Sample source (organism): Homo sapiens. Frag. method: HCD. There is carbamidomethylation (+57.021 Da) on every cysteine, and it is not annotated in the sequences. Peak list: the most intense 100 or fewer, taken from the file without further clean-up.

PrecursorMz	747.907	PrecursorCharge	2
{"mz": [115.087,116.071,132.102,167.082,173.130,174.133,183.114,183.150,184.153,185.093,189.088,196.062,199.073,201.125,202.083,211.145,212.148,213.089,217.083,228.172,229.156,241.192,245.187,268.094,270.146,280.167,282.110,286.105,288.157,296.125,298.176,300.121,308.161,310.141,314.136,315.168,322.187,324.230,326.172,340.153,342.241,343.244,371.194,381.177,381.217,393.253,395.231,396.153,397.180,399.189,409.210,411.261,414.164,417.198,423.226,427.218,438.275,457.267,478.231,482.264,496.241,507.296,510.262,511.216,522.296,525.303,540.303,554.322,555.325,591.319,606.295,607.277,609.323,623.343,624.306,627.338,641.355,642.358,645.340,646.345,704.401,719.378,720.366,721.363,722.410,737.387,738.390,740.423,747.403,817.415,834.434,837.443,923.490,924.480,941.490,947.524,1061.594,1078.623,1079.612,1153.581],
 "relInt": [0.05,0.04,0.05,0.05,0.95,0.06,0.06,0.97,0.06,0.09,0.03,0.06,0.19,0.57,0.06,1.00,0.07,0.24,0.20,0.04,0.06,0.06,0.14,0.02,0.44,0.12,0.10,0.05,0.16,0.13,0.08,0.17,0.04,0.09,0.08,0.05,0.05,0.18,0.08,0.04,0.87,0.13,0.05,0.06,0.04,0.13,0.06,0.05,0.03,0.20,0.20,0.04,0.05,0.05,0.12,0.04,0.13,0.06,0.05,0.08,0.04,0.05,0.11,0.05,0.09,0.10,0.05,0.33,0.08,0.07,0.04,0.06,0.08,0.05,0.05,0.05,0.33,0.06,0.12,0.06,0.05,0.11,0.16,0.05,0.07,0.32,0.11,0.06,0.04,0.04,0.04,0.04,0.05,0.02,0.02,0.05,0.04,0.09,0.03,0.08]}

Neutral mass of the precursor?
The value is 1493.799 Da, the product of (m/z − 1.00728) and 2.

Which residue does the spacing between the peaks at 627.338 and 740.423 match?
Difference 113.085, in line with leucine or isoleucine (L/I) (residue mass 113.084).

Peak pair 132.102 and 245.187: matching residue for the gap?
It works out to 113.085, which fits leucine or isoleucine (L/I) (residue mass 113.084).

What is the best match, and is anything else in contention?
#1 SLSEPLLNSPDPLL, 99%

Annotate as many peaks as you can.
y1	132.10
int. SP-H2O	167.08
a2	173.13
a2 M+1	174.13
b2-H2O	183.11
int. PL-CO	183.15
int. PL-CO M+1	184.15
int. SP	185.09
int. SE-CO	189.09
int. SE-H2O	199.07
b2	201.13
int. NS	202.08
int. PL	211.15
int. PL M+1	212.15
int. PD	213.09
int. SE	217.08
y2	245.19
b3-H2O	270.15
int. SPD-H2O	282.11
b3	288.16
int. SEP-H2O	296.13
int. SPD	300.12
int. PDP	310.14
int. SEP	314.14
int. LNS	315.17
y3-H2O	324.23
int. DPL	326.17
y3	342.24
y3 M+1	343.24
b4-H2O	399.19
int. NSPD	414.16
b4	417.20
int. PDPL	423.23
int. LSEP	427.22
int. PLLN	438.28
y4	457.27
b5-H2O	496.24
int. PLLNS	525.30
y5	554.32
y5 M+1	555.33
b6-H2O	609.32
y6-H2O	623.34
b6	627.34
y6	641.36
y6 M+1	642.36
b7-H2O	722.41
y7-H2O	737.39
y7-H2O M+1	738.39
b7	740.42
b8-NH3	837.44
b9-H2O	923.49
b9-NH3	924.48
b9	941.49
y10-NH3	1061.59
y10	1078.62
b11	1153.58

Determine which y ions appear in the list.
y1, y2, y3, y4, y5, y6 and y10.

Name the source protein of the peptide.
TBC1 domain family member 25 (TBC1D25, Q3MII6), residues 538 to 551.

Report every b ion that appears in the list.
b2, b3, b4, b6, b7, b9 and b11.